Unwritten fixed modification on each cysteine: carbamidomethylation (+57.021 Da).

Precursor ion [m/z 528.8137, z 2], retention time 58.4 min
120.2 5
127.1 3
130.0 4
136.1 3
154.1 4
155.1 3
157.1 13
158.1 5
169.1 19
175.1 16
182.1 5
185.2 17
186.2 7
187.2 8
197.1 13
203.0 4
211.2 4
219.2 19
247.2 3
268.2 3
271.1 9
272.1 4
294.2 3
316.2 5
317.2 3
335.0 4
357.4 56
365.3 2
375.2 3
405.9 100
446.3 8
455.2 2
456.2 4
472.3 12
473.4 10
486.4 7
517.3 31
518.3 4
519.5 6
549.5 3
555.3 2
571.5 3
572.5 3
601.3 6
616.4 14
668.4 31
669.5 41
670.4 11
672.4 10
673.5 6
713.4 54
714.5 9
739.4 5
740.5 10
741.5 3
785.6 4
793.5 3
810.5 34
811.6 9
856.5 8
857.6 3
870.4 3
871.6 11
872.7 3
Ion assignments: y1 at 175.1, y3 at 375.2, y4 at 446.3, y5 at 517.3, y6 at 616.4, y7 at 713.4, y7++ at 357.4, y8 at 810.5, y8++ at 405.9, b2 at 247.2, y1-H2O at 157.1, y8-NH3 at 793.5, a2 at 219.2, a3 at 316.2, y5 isotope at 518.3, y7 isotope at 714.5, y8 isotope at 811.6
Sequence: FVPPVAALSR (99%)
Modified residues: none
Formula: C50H81N13O12
Theoretical neutral mass: 1055.6128 Da
Share of listed intensity explained: 53%
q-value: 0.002
Source protein: 3-phosphoshikimate 1-carboxyvinyltransferase (aroA, I7FZ07)
Residues: 117-126
Species: Mycolicibacterium smegmatis
Observed mass: 1055.613 Da
Order not fixed by the main ion series: F1-V2, L8-S9

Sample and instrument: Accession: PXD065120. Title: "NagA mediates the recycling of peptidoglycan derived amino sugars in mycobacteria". The sample material stems from Mycolicibacterium smegmatis. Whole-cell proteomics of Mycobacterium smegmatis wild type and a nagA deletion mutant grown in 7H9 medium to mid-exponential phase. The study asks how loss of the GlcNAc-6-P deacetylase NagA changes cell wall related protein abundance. Recorded for this sample: material: whole cells; medium: Middlebrook 7H9; time: mid-exponential phase (OD600 0.8); genotype: wild type. Proteins were proteolysed with trypsin. Analysis was carried out on Orbitrap Fusion. Expect fragment mass errors of up to 0.5 m/z.